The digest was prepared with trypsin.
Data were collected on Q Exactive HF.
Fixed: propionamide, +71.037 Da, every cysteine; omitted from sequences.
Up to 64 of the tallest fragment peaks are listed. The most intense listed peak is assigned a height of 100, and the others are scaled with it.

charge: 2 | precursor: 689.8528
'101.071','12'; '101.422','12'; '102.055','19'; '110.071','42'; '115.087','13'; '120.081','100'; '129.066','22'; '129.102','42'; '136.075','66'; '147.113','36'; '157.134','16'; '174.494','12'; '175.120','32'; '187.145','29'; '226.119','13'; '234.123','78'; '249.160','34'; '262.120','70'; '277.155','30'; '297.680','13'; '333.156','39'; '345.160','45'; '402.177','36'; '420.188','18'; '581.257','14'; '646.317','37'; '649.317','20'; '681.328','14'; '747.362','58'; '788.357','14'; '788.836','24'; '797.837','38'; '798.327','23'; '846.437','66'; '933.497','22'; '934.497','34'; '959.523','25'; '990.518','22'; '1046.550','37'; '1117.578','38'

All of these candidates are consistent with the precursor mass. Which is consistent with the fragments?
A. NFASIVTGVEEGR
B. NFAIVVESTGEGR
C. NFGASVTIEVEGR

Which one? A, NFASIVTGVEEGR. b and y ions matched in the spectrum: 10 for A, 5 for B and 3 for C.

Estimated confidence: confident, 99%
Matched peaks:
y1	175.120
y6	646.317
y7	747.362
y8	846.437
y9	959.523
y10	1046.550
y11	1117.578
b2	262.120
b3	333.156
b4	420.188
b4-H2O	402.177
a2	234.123
parent-NH3²⁺	681.328
immonium E	102.055
immonium F	120.081